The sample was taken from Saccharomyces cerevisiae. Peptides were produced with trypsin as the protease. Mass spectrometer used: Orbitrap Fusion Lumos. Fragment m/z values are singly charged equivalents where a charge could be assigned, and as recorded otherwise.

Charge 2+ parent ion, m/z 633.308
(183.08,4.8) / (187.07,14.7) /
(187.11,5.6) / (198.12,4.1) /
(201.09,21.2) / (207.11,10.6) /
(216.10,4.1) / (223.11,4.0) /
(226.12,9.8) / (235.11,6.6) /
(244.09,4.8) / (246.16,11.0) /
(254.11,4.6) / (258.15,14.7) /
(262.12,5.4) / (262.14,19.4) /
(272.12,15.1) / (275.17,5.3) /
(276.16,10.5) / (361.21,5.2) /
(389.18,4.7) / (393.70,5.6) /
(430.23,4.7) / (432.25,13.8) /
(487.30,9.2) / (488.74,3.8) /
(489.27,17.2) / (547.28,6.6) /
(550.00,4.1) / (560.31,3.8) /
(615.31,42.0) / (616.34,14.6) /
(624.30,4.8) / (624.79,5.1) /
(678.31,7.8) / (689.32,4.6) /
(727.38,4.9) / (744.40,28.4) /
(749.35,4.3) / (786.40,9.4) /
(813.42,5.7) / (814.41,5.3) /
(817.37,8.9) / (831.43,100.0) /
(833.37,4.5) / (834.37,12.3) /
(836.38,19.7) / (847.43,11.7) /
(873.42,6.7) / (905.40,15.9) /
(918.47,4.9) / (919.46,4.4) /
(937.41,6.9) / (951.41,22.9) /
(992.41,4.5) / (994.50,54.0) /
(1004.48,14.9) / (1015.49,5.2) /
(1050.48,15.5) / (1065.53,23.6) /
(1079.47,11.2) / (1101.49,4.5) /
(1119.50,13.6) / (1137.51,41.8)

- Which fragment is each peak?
  y2 +DK = 262.14, y3 +V = 361.21, y4 +A = 432.25, y5 +D = 547.28, y6 +M = 678.31, y7 +A = 749.35, y8 +S = 836.38, y9 +D = 951.41, y10 +V = 1050.48, y11 +S = 1137.51, b4 = 430.23, b8 = 834.37, b9 +A = 905.40, b10 +V = 1004.48, b11 +D = 1119.50, b2-H2O = 198.12, b11-H2O = 1101.49, p-H2O^2+ = 624.30, p-NH3^2+ = 624.79

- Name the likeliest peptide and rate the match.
  - KSVDSAMDAVDK (prob. 99%)